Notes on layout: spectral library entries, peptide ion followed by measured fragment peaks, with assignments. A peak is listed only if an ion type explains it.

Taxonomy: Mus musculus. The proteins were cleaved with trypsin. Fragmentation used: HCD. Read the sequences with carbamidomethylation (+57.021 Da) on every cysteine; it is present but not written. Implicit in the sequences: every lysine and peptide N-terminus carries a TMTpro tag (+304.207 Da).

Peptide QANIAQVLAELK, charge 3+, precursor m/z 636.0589
BEGIN PEAKS
157.133,0.04 internal-IA-CO
173.092,0.02 internal-AE-CO
185.128,0.08 internal-IA
185.165,0.03 internal-VL-CO
186.087,0.03 internal-AN
200.103,0.17 internal-AQ
200.139,0.05 internal-NI-CO
201.087,0.07 internal-AE
213.160,0.04 internal-VL
228.134,0.05 internal-NI
284.197,0.02 internal-VLA
299.171,0.02 internal-ANI
305.214,0.05 tag ion
313.187,0.04 internal-IAQ
314.171,0.05 internal-LAE
341.217,0.02 internal-QVL
427.256,0.02 internal-LAEL
433.273,0.10 b1
451.320,1.00 y1
504.310,0.07 b2
564.404,0.55 y2
590.356,0.02 a3
618.353,0.64 b3
675.436,0.07 y3-H2O
693.446,0.44 y3
703.442,0.05 a4
731.436,0.40 b4
746.475,0.03 y4-H2O
764.484,0.60 y4
802.474,0.42 b5
877.568,0.25 y5
902.539,0.02 a6
930.532,0.46 b6
976.635,0.05 y6
1029.601,0.17 b7
1104.698,0.02 y7
1142.689,0.03 b8
END PEAKS
Probability correct: 99%

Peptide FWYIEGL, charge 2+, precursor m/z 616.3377
BEGIN PEAKS
120.081,0.01 Imm-F
136.076,0.21 Imm-Y
159.091,0.02 Imm-W
169.061,0.03 internal-EG-H2O
171.113,0.01 y2-H2O
187.071,0.02 internal-EG
189.123,0.15 y2
215.139,0.03 internal-IE-CO
243.134,0.06 internal-IE
249.160,0.02 internal-YI-CO
277.154,0.01 internal-YI
300.155,0.08 y3-H2O
305.215,0.02 tag ion
318.166,0.03 y3
424.288,0.03 a1
452.283,0.21 b1
610.367,0.05 a2
638.362,0.42 b2
773.430,0.16 a3
801.424,1.00 b3
886.514,0.04 a4
914.509,0.23 b4
1015.555,0.01 a5
1043.551,0.12 b5
1100.573,0.04 b6
END PEAKS
Probability correct: 99%

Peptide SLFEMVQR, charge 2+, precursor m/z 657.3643
BEGIN PEAKS
120.081,0.10 Imm-F
158.093,0.08 y1-NH3
175.119,0.70 y1
286.151,0.28 y2-NH3
305.215,0.12 tag ion
385.220,0.09 y3-NH3
392.247,0.18 b1
505.332,0.22 b2
533.287,0.52 y4
648.358,0.24 p-H2O++
652.398,0.17 b3
662.328,0.09 y5
753.448,0.07 a4
781.441,1.00 b4
809.397,0.19 y6
884.487,0.06 a5
912.482,0.67 b5
922.482,0.22 y7
1011.550,0.44 b6
1139.598,0.19 b7
END PEAKS
Probability correct: 99%

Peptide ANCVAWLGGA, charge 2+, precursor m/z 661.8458
BEGIN PEAKS
147.076,0.05 y2
159.092,0.66 Imm-W
171.113,0.03 internal-VA
204.098,0.04 y3
228.134,0.02 internal-LGG
230.129,0.02 internal-AW-CO
258.124,0.05 internal-AW
272.176,0.06 internal-WL-CO
300.171,0.03 internal-WL
317.182,0.05 y4
357.192,0.02 internal-VAW
376.252,0.05 b1
490.295,0.04 b2
503.261,0.02 y5
622.331,0.02 a3
650.325,0.21 b3
721.399,0.05 a4
749.394,0.22 b4
792.435,0.03 a5
803.404,0.01 b5-NH3
820.430,1.00 b5
978.514,0.06 a6
1006.510,0.14 b6
END PEAKS
Probability correct: 99%

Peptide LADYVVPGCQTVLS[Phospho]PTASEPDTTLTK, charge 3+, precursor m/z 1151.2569
BEGIN PEAKS
213.087,0.02 internal-PD
305.214,0.02 tag ion
315.112,0.04 internal-PGC
418.298,0.05 b1
443.171,0.07 internal-PGCQ
451.320,0.12 y1
489.335,0.03 b2
540.317,0.04 y7++
544.218,0.04 internal-PGCQT
552.367,0.18 y2
604.362,0.14 b3
643.286,0.04 internal-PGCQTV
665.451,0.09 y3
766.498,0.07 y4
767.426,0.14 b4
782.923,0.03 y12++
817.435,0.02 y13-H3PO4++
838.498,0.03 a5
866.493,0.40 b5
867.550,0.06 y5
873.975,0.02 y14-H3PO4++
937.567,0.03 a6
964.559,0.06 y6-H2O
965.561,1.00 b6
982.573,0.02 y6
1061.616,0.03 y7-H2O
1079.626,0.51 y7
1190.657,0.02 y8-H2O
1195.115,0.08 y20-H3PO4++
1208.669,0.08 y8
1277.695,0.02 y9-H2O
1279.669,0.03 b9
1295.703,0.17 y9
1366.740,0.05 y10
1407.727,0.02 b10
1467.788,0.03 y11
1508.775,0.03 b11
1564.841,0.07 y12
1589.833,0.02 b12-H2O
1607.845,0.06 b12
1633.863,0.03 y13-H3PO4
1720.923,0.03 b13
1746.944,0.06 y14-H3PO4
1789.946,0.04 b14-H3PO4
END PEAKS
Probability correct: 99%